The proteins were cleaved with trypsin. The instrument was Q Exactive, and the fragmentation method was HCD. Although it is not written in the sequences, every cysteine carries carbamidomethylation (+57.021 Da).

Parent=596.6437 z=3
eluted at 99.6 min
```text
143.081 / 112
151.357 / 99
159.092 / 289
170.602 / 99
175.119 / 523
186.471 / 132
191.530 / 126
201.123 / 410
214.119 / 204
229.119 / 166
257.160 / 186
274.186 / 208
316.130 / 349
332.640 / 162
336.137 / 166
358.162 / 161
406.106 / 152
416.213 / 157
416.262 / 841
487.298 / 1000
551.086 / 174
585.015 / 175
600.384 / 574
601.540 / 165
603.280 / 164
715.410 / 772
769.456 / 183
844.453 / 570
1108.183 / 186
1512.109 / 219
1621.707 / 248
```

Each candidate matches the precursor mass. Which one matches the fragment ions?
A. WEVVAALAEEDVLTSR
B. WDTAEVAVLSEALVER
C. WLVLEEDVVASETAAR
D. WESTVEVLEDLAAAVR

Answer: D, WESTVEVLEDLAAAVR. The counts of b and y ions that match are 2 for A, 1 for B, 1 for C and 9 for D.

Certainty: very strong
Peak labels:
- y1, 175.119
- y2, 274.186
- y4, 416.262
- y5, 487.298
- y6, 600.384
- y7, 715.410
- y8, 844.453
- b2, 316.130
- b5, 603.280
- y2-NH3, 257.160
- int AA, 143.081
- int TV, 201.123
- int AAA, 214.119
- int VE, 229.119
- int LED, 358.162
- imm W, 159.092